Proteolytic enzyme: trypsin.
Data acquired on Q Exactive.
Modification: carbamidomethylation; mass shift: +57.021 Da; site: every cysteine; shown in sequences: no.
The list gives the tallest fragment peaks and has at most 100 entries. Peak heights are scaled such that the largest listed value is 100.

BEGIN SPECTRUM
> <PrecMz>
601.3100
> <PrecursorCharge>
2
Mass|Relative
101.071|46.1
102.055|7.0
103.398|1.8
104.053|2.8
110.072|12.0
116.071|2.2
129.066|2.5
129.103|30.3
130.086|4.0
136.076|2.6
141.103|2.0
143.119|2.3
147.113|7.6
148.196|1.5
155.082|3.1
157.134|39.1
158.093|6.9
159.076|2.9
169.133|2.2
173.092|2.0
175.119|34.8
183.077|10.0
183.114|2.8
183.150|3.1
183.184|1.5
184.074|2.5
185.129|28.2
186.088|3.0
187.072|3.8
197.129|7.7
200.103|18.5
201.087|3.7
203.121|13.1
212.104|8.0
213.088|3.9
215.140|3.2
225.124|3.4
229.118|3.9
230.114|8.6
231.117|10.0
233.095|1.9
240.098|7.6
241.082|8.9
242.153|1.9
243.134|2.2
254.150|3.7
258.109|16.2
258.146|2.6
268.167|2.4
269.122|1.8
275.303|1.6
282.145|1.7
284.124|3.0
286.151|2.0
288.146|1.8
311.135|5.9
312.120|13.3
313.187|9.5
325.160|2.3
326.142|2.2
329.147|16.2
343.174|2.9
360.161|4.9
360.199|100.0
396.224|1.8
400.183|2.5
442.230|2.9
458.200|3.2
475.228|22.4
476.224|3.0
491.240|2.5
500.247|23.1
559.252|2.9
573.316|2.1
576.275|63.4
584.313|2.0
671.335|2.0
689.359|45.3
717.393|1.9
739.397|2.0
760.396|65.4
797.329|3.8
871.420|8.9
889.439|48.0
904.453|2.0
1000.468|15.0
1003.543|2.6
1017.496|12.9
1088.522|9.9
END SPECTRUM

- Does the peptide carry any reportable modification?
  No, nothing to report.

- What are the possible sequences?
  LAQEALTDGQR
Match confidence: secure

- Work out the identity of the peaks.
  * 175.119 = y1
* 360.199 = y3
* 475.228 = y4
* 576.275 = y5
* 689.359 = y6
* 760.396 = y7
* 889.439 = y8
* 1017.496 = y9
* 185.129 = b2
* 313.187 = b3
* 442.230 = b4
* 158.093 = y1-NH3
* 286.151 = y2-NH3
* 343.174 = y3-NH3
* 458.200 = y4-NH3
* 559.252 = y5-NH3
* 871.420 = y8-H2O
* 1000.468 = y9-NH3
* 500.247 = y9-H2O++
* 157.134 = a2
* 173.092 = int(EA-CO)
* 183.077 = int(EA-H2O)
* 186.088 = int(GQ)
* 197.129 = int(LT-H2O)
* 200.103 = int(AQ)
* 201.087 = int(EA)
* 215.140 = int(LT)
* 230.114 = int(QE-CO)
* 240.098 = int(QE-H2O)
* 258.109 = int(QE)
* 311.135 = int(AQE-H2O)
* 329.147 = int(AQE)
* 400.183 = int(AQEA)
* 101.071 = Imm-Q
* 102.055 = Imm-E